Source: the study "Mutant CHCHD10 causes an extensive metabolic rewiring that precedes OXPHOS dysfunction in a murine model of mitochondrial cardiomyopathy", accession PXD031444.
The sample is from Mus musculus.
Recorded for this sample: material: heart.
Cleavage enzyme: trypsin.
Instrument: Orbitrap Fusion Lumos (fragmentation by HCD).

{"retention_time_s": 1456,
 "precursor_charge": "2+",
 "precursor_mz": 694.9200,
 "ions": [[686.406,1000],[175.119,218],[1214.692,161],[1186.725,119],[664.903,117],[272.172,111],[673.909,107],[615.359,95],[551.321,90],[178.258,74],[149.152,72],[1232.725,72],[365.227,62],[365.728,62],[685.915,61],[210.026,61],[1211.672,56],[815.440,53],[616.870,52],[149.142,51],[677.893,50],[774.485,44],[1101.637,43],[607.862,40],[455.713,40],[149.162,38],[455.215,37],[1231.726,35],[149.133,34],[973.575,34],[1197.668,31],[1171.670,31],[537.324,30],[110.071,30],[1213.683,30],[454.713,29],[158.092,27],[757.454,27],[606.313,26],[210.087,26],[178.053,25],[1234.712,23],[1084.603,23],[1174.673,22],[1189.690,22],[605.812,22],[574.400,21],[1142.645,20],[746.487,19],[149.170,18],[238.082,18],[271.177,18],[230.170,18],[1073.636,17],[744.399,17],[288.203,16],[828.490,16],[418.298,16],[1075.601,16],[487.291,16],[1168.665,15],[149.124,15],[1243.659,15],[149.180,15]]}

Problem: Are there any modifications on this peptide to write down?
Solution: Yes, a TMTpro tag on the N-terminus.

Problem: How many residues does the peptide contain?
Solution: It contains 9 residues.

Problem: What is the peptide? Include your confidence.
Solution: [TMTpro]-LRAEAQQLR (almost certain, 99%)

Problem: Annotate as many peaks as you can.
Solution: precursor-17^2 = 686.406, y1 = 175.119, y5 = 615.359, b7^2 = 551.321, precursor-18^2 = 685.915, y7 = 815.440, b4 = 774.485, b7 = 1101.637, b8^2 = 607.862, b6 = 973.575, y1-17 = 158.092, b4-17 = 757.454, b7-17 = 1084.603, b2 = 574.400, a4 = 746.487, y2-17 = 271.177, a7 = 1073.636, y6 = 744.399, y2 = 288.203, b5-17 = 828.490, b1 = 418.298, b6^2 = 487.291

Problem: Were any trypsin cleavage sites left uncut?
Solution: 1 (after R2).

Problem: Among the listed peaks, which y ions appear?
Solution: y1, y2, y5, y6 and y7.